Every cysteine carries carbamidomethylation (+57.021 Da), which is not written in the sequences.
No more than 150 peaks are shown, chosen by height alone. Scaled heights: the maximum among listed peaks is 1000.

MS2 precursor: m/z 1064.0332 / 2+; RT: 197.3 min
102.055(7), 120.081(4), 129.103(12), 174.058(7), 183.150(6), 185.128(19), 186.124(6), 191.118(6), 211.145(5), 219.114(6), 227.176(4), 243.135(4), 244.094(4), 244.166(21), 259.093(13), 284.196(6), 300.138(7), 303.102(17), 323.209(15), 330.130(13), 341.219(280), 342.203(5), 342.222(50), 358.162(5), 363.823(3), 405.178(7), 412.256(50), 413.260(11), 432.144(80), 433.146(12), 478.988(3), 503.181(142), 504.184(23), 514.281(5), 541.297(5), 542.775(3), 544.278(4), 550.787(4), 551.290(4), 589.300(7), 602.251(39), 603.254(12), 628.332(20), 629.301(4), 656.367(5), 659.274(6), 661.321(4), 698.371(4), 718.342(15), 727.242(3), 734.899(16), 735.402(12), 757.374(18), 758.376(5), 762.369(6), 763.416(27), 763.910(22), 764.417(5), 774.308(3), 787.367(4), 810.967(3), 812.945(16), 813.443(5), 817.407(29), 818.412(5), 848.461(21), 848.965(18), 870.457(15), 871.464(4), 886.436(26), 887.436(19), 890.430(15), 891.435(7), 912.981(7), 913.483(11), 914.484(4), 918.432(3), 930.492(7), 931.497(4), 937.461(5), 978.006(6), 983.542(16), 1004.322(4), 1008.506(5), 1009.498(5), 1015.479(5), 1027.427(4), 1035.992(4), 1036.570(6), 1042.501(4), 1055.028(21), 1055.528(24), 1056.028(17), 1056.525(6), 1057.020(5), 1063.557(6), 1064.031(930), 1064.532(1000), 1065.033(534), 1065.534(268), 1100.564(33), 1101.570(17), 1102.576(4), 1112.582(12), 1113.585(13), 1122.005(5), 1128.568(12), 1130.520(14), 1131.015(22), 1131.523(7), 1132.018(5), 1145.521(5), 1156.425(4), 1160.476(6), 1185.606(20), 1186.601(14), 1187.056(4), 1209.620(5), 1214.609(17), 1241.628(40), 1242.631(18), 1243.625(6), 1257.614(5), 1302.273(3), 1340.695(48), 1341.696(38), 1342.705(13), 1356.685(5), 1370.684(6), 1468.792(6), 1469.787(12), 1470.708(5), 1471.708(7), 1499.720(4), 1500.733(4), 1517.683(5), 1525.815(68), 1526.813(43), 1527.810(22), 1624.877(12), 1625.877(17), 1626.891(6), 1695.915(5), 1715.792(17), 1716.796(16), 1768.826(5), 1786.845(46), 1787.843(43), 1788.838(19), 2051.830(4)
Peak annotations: [(244.166, "y2"), (341.219, "y3"), (412.256, "y4"), (541.297, "y5"), (628.332, "y6"), (757.374, "y7"), (870.457, "y8"), (983.542, "y9"), (1112.582, "y10"), (1241.628, "y11"), (1340.695, "y12"), (1468.792, "y13"), (734.899, "y13(2+)"), (1525.815, "y14"), (763.416, "y14(2+)"), (1624.877, "y15"), (812.945, "y15(2+)"), (1695.915, "y16"), (848.461, "y16(2+)"), (912.981, "y17(2+)"), (174.058, "b1"), (303.102, "b2"), (432.144, "b3"), (503.181, "b4"), (602.251, "b5"), (659.274, "b6"), (787.367, "b7"), (886.436, "b8"), (1015.479, "b9"), (1257.614, "b11"), (629.301, "b11(2+)"), (1370.684, "b12"), (1499.720, "b13"), (1715.792, "b15"), (1786.845, "b16"), (129.103, "y1-H2O"), (323.209, "y3-H2O"), (1768.826, "b16-H2O"), (1055.028, "parent-H2O(2+)"), (1064.031, "parent(2+)"), (186.124, "GK internal"), (227.176, "LI internal"), (243.135, "EL internal"), (259.093, "EE internal"), (330.130, "EEA internal"), (358.162, "VEE internal"), (102.055, "immonium E"), (342.222, "y3 M+1"), (413.260, "y4 M+1"), (433.146, "b3 M+1"), (504.184, "b4 M+1"), (603.254, "b5 M+1"), (735.402, "y13(2+) M+1"), (758.376, "y7 M+1"), (813.443, "y15(2+) M+1"), (848.965, "y16(2+) M+1"), (871.464, "y8 M+1"), (887.436, "b8 M+1"), (913.483, "y17(2+) M+1"), (1055.528, "parent-H2O(2+) M+1"), (1056.028, "parent-H2O(2+) M+2"), (1056.525, "parent-H2O(2+) M+3"), (1064.532, "parent(2+) M+1"), (1065.033, "parent(2+) M+2"), (1065.534, "parent(2+) M+3"), (1113.585, "y10 M+1"), (1242.631, "y11 M+1"), (1243.625, "y11 M+2"), (1341.696, "y12 M+1"), (1342.705, "y12 M+2"), (1500.733, "b13 M+1"), (1526.813, "y14 M+1"), (1527.810, "y14 M+2"), (1625.877, "y15 M+1"), (1626.891, "y15 M+2"), (1716.796, "b15 M+1"), (1787.843, "b16 M+1"), (1788.838, "b16 M+2")]
Sequence: (ac)-MEEAVGKVEELIESEAPPK
Match confidence: high
Mods: acetylation on the N-terminus
Elemental formula: C92H151N21O34S
Calculated mass: 2126.0453 Da
Mass error: +3.1 ppm
Bond coverage: 17 of 18
Source protein: Protein ARK2N (ARK2N, Q96B23)
Residues: 3-21
Stretches of unproven order: P18-K19

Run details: The sample was prepared from Homo sapiens. Conditions of this sample: material: cells; strain: 143B.TK- and its rho0 derivative (mixed); method: SILAC labelling, Q Exactive; silac mix: rho0 cells versus parental 143B.TK- cells. enzyme=trypsin. These are HCD spectra.